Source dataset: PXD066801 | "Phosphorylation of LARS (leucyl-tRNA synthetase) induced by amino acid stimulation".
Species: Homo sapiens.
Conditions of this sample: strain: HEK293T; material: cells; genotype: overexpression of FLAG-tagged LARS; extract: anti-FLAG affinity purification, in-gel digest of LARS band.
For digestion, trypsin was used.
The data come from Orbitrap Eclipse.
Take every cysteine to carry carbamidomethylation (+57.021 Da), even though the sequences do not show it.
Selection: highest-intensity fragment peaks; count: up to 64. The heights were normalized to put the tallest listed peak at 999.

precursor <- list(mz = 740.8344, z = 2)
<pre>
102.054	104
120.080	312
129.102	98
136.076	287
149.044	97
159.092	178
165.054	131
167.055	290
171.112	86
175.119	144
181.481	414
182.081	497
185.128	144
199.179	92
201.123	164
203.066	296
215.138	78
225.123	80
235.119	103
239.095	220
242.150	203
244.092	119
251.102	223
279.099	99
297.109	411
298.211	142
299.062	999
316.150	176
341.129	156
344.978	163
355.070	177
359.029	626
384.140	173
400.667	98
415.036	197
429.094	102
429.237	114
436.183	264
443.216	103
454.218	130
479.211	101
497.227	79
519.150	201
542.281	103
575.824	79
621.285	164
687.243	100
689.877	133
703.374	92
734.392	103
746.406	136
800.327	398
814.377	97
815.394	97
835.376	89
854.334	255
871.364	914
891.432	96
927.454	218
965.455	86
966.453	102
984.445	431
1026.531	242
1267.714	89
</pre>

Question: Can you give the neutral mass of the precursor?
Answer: In daltons, 1479.654, from (m/z − 1.00728) × 2.

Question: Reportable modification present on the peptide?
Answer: None to report.

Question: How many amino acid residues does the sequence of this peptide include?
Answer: Its length is 13 residues.

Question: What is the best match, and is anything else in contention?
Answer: NECDPALALLSDY [99%]

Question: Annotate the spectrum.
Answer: 182.08 [y1 +Y], 297.11 [y2 +D], 384.14 [y3 +S], 497.23 [y4 +L], 244.09 [b2 +NE], 519.15 [b4 +CD], 687.24 [b6 +PA], 800.33 [b7 +L], 871.36 [b8 +A], 984.45 [b9 +L], 279.10 [y2-18], 479.21 [y4-18], 854.33 [b8-17], 298.21 [internal-LAL], 316.15 [internal-LSD], 429.24 [internal-LLSD], 102.05 [imm E], 136.08 [imm Y]

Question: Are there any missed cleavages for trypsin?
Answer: No missed cleavages.

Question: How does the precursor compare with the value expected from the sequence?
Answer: The calculated m/z equals 740.8349; accordingly, the error equals -0.6 ppm.

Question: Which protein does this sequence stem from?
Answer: 26S proteasome non-ATPase regulatory subunit 2 (PSMD2, Q13200), residues 457 to 469.